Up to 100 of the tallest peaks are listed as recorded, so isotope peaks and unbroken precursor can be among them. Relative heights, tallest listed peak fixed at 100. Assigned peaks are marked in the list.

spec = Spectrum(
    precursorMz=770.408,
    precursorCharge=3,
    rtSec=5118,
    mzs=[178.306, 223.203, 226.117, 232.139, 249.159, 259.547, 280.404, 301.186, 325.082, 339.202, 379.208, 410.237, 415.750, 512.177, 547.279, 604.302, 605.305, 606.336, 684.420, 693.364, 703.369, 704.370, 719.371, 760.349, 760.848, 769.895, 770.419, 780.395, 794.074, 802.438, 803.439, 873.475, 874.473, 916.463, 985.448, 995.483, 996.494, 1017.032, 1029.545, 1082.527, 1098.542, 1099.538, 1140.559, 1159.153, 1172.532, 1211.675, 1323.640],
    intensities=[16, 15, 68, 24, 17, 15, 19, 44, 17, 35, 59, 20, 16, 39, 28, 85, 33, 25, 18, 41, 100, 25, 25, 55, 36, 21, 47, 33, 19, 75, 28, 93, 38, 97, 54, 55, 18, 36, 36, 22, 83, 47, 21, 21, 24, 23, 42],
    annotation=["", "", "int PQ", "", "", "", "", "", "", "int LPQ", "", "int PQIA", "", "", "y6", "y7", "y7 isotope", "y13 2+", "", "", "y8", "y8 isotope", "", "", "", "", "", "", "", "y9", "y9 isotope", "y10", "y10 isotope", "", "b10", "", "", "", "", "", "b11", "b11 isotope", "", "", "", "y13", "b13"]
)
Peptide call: SAIGQNADLDLPQIAVVGGQSAGK (90%)
Elemental formula: C98H165N29O35 | Calculated monoisotopic mass: 2308.2023 Da | Bonds covered: 8 of 23 | From protein: Dynamin-1 (DNM1, Q05193) | Position in protein: 21-44 | Neutral mass: 2308.202 Da | Cleavage: one end was not made by the enzyme | Stretches of unproven order: S1-D10, P12-Q13, G19-K24

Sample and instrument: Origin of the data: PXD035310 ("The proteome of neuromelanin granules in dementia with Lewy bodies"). The analysed material came from Homo sapiens. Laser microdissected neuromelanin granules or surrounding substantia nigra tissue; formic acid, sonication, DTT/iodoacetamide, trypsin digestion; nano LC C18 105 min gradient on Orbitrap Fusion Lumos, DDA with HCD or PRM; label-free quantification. Enzyme used for proteolysis: trypsin. The instrument in this experiment was Orbitrap Fusion Lumos; ions were fragmented by HCD.